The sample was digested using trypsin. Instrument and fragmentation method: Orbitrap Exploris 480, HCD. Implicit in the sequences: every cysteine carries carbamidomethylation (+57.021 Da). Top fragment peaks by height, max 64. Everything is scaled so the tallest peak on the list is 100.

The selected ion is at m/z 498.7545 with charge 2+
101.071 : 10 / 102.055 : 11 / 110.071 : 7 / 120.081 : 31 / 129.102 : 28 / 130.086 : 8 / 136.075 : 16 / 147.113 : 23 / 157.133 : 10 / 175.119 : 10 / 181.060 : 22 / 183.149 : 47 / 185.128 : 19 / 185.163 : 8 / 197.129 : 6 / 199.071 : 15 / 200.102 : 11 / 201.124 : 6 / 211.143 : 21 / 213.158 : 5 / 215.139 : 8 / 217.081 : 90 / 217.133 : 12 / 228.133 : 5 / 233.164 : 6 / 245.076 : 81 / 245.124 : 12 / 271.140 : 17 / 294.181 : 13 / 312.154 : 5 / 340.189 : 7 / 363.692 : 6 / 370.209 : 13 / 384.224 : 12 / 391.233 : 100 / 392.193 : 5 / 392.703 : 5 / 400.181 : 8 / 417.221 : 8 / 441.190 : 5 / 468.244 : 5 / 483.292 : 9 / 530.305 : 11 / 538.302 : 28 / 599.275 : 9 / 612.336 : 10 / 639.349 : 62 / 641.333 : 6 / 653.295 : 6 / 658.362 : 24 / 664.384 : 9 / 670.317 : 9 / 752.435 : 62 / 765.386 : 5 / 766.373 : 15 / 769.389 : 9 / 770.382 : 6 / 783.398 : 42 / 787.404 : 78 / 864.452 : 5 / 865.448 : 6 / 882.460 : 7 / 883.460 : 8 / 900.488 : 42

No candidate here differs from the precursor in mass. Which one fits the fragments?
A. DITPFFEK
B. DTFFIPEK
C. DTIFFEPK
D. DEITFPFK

Choice D, DEITFPFK.

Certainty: confident
Fragment ions:
m/z 102.055: Imm-E
m/z 120.081: Imm-F
m/z 129.102: y1-H2O
m/z 130.086: y1-NH3
m/z 147.113: y1
m/z 197.129: internal IT-H2O
m/z 215.139: internal IT
m/z 217.081: a2
m/z 245.076: b2
m/z 294.181: y2
m/z 391.233: y3
m/z 538.302: y4
m/z 639.349: y5
m/z 752.435: y6
m/z 864.452: y7-NH3
m/z 865.448: y7-NH3 iso1